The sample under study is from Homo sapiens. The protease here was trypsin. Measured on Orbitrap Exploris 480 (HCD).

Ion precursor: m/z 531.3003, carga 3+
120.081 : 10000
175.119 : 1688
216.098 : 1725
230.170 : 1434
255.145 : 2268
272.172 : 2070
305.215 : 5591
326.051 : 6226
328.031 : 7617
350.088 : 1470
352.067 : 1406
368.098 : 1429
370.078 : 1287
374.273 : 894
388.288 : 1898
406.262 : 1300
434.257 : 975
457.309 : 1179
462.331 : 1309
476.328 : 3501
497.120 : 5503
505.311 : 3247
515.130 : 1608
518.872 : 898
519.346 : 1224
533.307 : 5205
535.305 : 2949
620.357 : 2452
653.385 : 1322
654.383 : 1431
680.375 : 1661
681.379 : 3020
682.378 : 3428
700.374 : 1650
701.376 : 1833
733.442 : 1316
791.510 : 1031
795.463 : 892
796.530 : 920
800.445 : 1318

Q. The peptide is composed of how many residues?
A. The peptide has 11 residues.

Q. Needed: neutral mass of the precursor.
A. By the relation M = (m/z − 1.00728) × 3, M is 1590.879 Da.

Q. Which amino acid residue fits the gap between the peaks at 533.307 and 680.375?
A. Subtraction gives 147.068, which matches the residue mass of phenylalanine (F) (147.068).

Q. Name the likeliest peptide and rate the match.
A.
- [TMTpro]-PMFIVNTNVPR (99%)

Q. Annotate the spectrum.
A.
  175.119 y1
  272.172 y2
  700.374 y6
  533.307 b2
  680.375 b3
  255.145 y2-NH3
  374.273 a1
  505.311 a2
  120.081 imm(F)
  305.215 tag ion

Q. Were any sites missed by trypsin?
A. Zero.

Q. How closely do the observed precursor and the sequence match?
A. The m/z should be 531.3032 in theory, so the error is -5.4 ppm.

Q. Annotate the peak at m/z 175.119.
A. That peak, m/z 175.119, is y1: the last residue (R), charge 1+.